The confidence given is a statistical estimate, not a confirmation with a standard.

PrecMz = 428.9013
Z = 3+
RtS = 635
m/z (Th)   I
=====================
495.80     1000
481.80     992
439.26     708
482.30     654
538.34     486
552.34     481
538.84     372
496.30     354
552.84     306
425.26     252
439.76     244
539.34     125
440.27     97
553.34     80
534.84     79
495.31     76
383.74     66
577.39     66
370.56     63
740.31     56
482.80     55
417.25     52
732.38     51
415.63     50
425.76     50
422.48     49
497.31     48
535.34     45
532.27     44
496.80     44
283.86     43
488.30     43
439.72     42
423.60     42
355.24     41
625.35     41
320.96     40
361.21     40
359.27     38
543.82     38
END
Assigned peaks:
495.80,b9 2+
439.26,y7 2+ or b8 2+
552.34,b10 2+
Proposed sequence: RHGGRQGQIIY
Confidence in the match: 0.90
Modifications: none
Formula: C55H89N21O15
Theoretical neutral mass: 1283.6847 Da
Mass error: -2.0 ppm
Share of listed intensity explained: 29%
Cleavages seen: 2 of 10
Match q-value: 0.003
Neutral mass: 1283.682 Da
Residues whose order the peaks leave open: R1-I9

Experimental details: In terms of species, the sample is from Homo sapiens. Conditions of this sample: material: neural retina; clinical group: healthy (no visual impairment). Enzymatic digestion was performed using chymotrypsin. The spectra were recorded on timsTOF Pro 2. Fragment m/z values are accurate only to about 0.5.